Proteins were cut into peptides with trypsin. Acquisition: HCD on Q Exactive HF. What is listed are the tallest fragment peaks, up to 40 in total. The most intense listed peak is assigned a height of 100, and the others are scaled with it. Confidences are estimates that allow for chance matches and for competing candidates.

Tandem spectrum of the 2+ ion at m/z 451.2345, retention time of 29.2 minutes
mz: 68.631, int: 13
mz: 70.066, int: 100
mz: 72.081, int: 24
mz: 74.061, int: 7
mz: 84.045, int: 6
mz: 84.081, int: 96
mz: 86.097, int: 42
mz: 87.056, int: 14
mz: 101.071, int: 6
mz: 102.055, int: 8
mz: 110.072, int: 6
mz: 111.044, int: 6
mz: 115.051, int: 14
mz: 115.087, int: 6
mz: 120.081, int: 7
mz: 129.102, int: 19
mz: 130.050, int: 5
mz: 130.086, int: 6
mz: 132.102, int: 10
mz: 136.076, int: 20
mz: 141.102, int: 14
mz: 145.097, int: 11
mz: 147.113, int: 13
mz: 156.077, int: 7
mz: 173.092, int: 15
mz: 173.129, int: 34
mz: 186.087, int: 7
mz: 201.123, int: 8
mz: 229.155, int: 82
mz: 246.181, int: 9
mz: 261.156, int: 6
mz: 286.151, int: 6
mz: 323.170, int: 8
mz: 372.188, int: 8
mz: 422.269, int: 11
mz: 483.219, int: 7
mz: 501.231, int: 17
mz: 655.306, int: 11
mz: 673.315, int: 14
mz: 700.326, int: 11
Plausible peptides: no confident match